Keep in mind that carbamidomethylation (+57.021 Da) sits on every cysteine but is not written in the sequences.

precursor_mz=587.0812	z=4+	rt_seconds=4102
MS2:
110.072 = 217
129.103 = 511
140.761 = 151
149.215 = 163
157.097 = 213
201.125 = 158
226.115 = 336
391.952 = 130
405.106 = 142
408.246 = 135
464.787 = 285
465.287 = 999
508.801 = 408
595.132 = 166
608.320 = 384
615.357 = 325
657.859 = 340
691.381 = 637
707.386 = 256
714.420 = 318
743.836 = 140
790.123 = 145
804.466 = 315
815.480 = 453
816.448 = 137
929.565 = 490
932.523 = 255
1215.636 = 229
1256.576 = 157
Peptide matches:
1. KFTASVGIQVVGDDLTVTNPKR	90%
Mods: none
Theoretical neutral mass: 2344.2751 Da
Bonds covered: 9 of 21
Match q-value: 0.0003
Species: Pogona vitticeps
Precursor neutral mass: 2344.296 Da
Annotation: 615.357 (y5), 714.420 (y6), 815.480 (y7), 408.246 (y7++), 464.787 (y8++), 1215.636 (y11), 608.320 (y11++), 657.859 (y12++), 707.386 (y13++), 691.381 (b7), 804.466 (b8), 932.523 (b9), 816.448 (b16++), 129.103 (int VG-CO), 157.097 (int VG), 201.125 (int TV)

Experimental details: The study covers Anolis carolinensis and Pogona vitticeps. The study tests whether genes linked to claws (hair keratin homologs and epidermal differentiation complex genes EDYM1 and EDCCs) are expressed as proteins in lizard claws. Claws or claw-bearing toes and skin of the green anole and bearded dragon were compared by shotgun proteomics. Sample details: material: back skin. Enzyme: trypsin. Fragment spectra were generated by HCD and measured on Orbitrap Exploris 480.